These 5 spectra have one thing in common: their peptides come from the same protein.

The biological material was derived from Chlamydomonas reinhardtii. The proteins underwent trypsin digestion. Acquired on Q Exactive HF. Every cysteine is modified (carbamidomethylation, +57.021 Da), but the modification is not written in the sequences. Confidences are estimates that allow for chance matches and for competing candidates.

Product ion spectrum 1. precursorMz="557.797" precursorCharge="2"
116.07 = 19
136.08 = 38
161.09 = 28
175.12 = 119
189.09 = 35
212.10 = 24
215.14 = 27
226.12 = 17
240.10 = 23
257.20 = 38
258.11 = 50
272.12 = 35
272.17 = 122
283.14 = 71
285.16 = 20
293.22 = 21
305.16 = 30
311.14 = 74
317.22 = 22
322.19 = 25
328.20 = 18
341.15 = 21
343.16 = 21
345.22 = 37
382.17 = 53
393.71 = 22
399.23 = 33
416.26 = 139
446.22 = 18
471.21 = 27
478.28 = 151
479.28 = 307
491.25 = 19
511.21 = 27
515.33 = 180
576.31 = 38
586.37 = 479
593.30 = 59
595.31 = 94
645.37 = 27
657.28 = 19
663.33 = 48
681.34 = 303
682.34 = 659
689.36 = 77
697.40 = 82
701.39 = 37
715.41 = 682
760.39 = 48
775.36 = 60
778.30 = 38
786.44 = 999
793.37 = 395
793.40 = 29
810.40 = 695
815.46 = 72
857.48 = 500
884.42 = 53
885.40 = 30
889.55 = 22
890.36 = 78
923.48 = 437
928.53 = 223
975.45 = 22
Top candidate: EGAAAEAVAGLR (prob. 99%)
Peaks accounted for:
* 175.12 = y1
* 240.10 = b3-H2O
* 258.11 = b3
* 272.12 = internal-AAE
* 311.14 = b4-H2O
* 328.20 = y3-NH3
* 343.16 = internal-AAAE
* 345.22 = y3
* 382.17 = b5-H2O
* 399.23 = y4-NH3
* 416.26 = y4
* 511.21 = b6-H2O
* 515.33 = y5
* 586.37 = y6
* 697.40 = y7-H2O
* 715.41 = y7
* 786.44 = y8
* 857.48 = y9

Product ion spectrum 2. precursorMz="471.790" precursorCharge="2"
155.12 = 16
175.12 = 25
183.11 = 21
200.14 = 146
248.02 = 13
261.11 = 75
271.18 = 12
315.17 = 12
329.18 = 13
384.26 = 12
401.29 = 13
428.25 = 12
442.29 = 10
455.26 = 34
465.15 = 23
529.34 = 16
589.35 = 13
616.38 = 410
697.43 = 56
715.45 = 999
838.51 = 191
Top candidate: NIVSQLLR (prob. 99%)
Peaks accounted for:
* 175.12 = y1
* 200.14 = a2
* 271.18 = y2-NH3
* 315.17 = internal-VSQ
* 329.18 = internal-SQL
* 384.26 = y3-NH3
* 401.29 = y3
* 428.25 = internal-IVSQ
* 529.34 = y4
* 616.38 = y5
* 697.43 = y6-H2O
* 715.45 = y6

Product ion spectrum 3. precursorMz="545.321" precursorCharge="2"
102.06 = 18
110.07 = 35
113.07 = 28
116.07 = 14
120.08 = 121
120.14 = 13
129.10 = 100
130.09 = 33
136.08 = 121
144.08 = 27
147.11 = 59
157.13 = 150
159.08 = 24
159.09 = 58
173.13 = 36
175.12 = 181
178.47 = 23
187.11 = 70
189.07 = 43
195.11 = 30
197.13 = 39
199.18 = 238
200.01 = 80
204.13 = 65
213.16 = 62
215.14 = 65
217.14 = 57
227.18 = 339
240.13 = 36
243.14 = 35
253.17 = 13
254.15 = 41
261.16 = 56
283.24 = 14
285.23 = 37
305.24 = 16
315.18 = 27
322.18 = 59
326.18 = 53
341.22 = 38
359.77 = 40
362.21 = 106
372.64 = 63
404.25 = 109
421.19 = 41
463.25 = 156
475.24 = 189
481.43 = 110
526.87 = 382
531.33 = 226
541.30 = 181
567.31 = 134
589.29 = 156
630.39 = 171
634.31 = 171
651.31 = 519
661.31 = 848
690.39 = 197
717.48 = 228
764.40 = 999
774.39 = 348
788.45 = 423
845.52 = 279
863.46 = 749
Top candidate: ILVLGMTGTGK (prob. 99%)
Peaks accounted for:
* 129.10 = y1-H2O
* 130.09 = y1-NH3
* 147.11 = y1
* 187.11 = y2-NH3
* 199.18 = a2
* 204.13 = y2
* 227.18 = b2
* 362.21 = y4
* 463.25 = y5
* 651.31 = y7
* 764.40 = y8

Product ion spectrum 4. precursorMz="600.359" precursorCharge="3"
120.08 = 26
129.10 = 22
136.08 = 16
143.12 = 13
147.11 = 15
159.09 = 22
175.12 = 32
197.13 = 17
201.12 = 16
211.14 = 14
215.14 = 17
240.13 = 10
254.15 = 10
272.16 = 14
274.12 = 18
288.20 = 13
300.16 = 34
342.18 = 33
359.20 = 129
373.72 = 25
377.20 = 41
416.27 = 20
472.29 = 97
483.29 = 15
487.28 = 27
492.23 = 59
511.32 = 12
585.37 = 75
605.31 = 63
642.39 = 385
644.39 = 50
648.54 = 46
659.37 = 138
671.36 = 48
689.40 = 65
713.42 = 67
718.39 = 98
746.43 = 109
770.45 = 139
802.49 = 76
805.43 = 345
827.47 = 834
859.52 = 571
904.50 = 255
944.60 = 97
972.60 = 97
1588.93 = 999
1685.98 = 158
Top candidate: LPPRPAGLGLGGAGLLPSR (prob. 99%)
Peaks accounted for:
* 175.12 = y1
* 211.14 = b2
* 342.18 = y3-NH3
* 359.20 = y3
* 472.29 = y4
* 585.37 = y5
* 642.39 = y6
* 689.40 = b7
* 770.45 = y8
* 802.49 = b8
* 827.47 = y9
* 859.52 = b9
* 944.60 = a10
* 972.60 = b10
* 1588.93 = y17
* 1685.98 = y18

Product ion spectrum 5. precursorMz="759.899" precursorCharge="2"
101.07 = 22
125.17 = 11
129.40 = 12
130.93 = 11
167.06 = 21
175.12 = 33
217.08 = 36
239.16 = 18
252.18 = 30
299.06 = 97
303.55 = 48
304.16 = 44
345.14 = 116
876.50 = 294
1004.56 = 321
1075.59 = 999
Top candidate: TDQVAQFLQAIER (prob. 99%)
Peaks accounted for:
* 101.07 = imm Q
* 175.12 = y1
* 217.08 = b2
* 304.16 = y2
* 345.14 = b3
* 876.50 = y7
* 1004.56 = y8
* 1075.59 = y9

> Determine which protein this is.
AIG1-type G domain-containing protein (CHLRE_17g734300v5, A0A2K3CR90).

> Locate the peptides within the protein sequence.
LPPRPAGLGLGGAGLLPSR (39-57), TDQVAQFLQAIER (223-235), EGAAAEAVAGLR (268-279), ILVLGMTGTGK (282-292), NIVSQLLR (428-435).

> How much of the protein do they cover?
The sequence coverage is 63 of 967 residues, equal to 7%.